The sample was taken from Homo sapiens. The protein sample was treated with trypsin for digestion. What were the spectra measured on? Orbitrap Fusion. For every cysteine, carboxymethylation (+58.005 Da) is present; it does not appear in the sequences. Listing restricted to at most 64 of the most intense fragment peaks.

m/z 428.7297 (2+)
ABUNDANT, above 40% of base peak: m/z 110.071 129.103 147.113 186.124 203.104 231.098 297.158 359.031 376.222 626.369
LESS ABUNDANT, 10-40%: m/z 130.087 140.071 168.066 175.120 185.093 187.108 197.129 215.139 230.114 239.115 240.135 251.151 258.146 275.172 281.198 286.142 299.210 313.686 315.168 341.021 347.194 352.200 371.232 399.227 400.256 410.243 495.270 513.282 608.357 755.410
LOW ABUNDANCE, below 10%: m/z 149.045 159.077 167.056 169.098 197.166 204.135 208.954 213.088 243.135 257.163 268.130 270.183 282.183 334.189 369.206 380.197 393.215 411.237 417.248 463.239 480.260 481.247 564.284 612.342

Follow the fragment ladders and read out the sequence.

The 2+ precursor at m/z 428.7297 corresponds to a neutral mass of 855.445 Da.

y series, C-terminal residue first, counted from water plus a proton (19.018):
y1 147.113: +128.095 = K
y2 275.172: +128.059 = Q
y3 376.222: +101.050 = T
y4 513.282: +137.060 = H
y5 626.369: +113.087 = L/I
y6 755.410: +129.041 = E
MH+ - last y ion: 101.04 = T

b series, read from the N-terminus, beginning at a proton (1.007):
b2 231.098: +230.091 = possibly E + T, or M + V (order not shown)
b4 481.247: +250.149 = possibly H + L/I (order not shown)
Gap from the last b ion to MH+ - H2O: 357.19 = a stretch that the mass alone does not identify

Matched peptide: TELHTQK. Calculated mass: 855.445 Da. The masses do not tell L from I, so that choice is not read from the ladders.

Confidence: high
Fragment annotation:
y1-H2O: 129.103
a2: 203.104
b2: 231.098
y5: 626.369
y1: 147.113
y3: 376.222
H immonium: 110.071
y1-NH3: 130.087
y4: 513.282
y4-H2O: 495.270
internal LH: 251.151
y2-NH3: 258.146
internal TQ: 230.114
internal LHT: 352.200
y5++: 313.686
internal EL-CO: 215.139
internal HT: 239.115
y2: 275.172
y5-H2O: 608.357
y6: 755.410
internal LHT-H2O: 334.189
b4: 481.247
y6-H2O++: 369.206
b2-H2O: 213.088
b5-H2O: 564.284
internal LHTQ: 480.260
b4-H2O: 463.239
internal ELH: 380.197
y2-H2O: 257.163
internal EL: 243.135